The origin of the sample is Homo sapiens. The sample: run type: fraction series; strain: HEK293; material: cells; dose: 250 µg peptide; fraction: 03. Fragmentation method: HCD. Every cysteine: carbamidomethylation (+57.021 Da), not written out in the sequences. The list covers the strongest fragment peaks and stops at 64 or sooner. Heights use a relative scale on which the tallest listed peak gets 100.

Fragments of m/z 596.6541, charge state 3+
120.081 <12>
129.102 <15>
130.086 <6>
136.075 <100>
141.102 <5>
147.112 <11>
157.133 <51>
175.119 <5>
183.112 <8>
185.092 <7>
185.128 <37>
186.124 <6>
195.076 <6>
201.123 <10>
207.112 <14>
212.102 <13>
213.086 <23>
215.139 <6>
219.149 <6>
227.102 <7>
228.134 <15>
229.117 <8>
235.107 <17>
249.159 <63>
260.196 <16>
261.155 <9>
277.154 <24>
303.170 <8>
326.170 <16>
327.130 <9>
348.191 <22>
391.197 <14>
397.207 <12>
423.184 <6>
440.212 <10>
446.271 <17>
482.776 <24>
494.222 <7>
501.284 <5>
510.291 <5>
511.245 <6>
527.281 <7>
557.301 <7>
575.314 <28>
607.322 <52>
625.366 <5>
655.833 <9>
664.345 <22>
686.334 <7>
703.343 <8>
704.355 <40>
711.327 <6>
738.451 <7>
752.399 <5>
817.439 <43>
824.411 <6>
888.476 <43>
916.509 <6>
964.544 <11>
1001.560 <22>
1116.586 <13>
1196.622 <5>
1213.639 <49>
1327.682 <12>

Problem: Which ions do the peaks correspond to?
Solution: {"446.27": "y4", "704.36": "y6", "817.44": "y7", "888.48": "y8", "1001.56": "y9", "501.28": "y9++", "1116.59": "y10", "607.32": "y11++", "1327.68": "y12", "664.35": "y12++", "185.13": "b2", "348.19": "b3", "575.31": "b5", "1213.64": "b11", "186.12": "y2-H2O", "655.83": "y12-NH3++", "1196.62": "b11-NH3", "157.13": "a2", "185.09": "internal PD-CO", "207.11": "internal AY-CO", "212.10": "internal NP", "213.09": "internal PD", "228.13": "internal IN", "235.11": "internal AY", "249.16": "internal YI-CO", "277.15": "internal YI", "327.13": "internal NPD", "391.20": "internal YIN", "397.21": "internal PDLA", "440.21": "internal INPD", "510.29": "internal PDLAL", "136.08": "immonium Y"}

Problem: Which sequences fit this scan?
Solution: LAYINPDLALEEKNKG (confidence 99%)
Likely also present: LDPELHLDIK [z=2] - y1 147.11, b2 229.12, y2 260.20, b3 326.17, y5 625.37, y6 738.45, y8 964.54